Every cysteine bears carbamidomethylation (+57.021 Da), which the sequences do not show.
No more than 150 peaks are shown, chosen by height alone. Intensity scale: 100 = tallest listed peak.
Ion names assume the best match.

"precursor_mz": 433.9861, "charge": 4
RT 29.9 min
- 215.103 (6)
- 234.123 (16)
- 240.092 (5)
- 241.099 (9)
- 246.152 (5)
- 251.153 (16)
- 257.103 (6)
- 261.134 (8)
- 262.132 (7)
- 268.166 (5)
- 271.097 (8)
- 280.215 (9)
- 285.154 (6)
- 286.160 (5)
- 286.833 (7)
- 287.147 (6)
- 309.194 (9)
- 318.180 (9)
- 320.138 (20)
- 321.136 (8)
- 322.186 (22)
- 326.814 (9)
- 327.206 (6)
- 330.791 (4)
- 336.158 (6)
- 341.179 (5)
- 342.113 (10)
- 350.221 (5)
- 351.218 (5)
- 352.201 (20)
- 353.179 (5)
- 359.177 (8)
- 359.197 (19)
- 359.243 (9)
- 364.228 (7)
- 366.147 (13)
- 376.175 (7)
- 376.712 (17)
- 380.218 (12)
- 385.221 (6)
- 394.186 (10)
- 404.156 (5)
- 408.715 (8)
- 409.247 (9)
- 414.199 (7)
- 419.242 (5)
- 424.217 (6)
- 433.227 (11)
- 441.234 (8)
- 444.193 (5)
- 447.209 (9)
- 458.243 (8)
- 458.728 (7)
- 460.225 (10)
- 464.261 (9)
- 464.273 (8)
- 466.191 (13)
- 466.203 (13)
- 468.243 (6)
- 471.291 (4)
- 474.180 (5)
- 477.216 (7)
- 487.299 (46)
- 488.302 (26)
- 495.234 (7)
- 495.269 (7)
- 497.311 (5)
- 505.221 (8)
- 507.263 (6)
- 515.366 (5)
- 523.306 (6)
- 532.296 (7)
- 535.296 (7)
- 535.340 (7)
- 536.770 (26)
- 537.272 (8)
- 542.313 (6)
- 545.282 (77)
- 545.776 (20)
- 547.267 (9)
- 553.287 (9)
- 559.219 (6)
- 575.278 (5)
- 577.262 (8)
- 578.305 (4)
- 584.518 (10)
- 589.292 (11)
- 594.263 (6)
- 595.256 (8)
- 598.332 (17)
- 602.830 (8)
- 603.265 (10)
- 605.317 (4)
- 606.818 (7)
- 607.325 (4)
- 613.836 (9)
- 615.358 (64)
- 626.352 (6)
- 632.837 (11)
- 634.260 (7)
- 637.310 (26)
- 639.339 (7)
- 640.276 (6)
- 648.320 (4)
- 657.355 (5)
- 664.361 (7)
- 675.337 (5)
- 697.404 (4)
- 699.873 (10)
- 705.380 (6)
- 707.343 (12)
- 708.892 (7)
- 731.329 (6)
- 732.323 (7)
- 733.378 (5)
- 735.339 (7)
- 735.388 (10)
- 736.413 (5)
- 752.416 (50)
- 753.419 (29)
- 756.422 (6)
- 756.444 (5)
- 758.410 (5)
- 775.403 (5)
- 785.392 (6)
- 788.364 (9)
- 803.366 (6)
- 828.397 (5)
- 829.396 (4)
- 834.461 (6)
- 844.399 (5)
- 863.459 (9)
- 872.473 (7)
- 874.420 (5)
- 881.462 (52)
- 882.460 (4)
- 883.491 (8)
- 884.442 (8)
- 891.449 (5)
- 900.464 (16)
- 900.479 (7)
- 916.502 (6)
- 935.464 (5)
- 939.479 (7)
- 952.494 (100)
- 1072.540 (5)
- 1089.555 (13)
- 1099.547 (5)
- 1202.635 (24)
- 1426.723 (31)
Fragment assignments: 359.243 = y3, 487.299 = y4, 615.358 = y5, 752.416 = y6, 376.712 = y6^2, 881.462 = y7, 441.234 = y7^2, 952.494 = y8, 1089.555 = y9, 545.282 = y9^2, 1202.635 = y10, 318.180 = b3, 598.332 = y5-NH3, 735.388 = y6-NH3, 935.464 = y8-NH3, 468.243 = y8-NH3^2, 1072.540 = y9-NH3, 536.770 = y9-NH3^2, 699.873 = y12-NH3^2, 834.461 = b8-H2O, 251.153 = LH internal, 285.154 = AVN internal, 322.186 = LHA internal, 327.206 = NVL internal, 350.221 = VLH internal, 394.186 = HQQ internal, 464.261 = NVLH internal, 466.203 = AEHQ internal, 488.302 = y4+i, 537.272 = y9-NH3^2+i, 753.419 = y6+i, 882.460 = y7+i
ID: FAVNVLHAEHQQLAR
Confidence: 0.99
Elemental formula: C77H121N25O21; Calculated mass: 1731.9169 Da; Mass error: -0.9 ppm; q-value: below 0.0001; Protein: FMN reductase (CCNA_02358, A0A0H3CAG3); Residues: 81-95; Residues whose order the peaks leave open: F1-V3, N4-V5, L13-R15

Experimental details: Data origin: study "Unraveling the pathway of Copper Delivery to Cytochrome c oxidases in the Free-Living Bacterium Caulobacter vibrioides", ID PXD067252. Source organism: Caulobacter vibrioides NA1000. Conditions of this sample: strain: NA1000; material: whole cells. The digest was prepared with trypsin. Acquisition instrument: timsTOF Pro.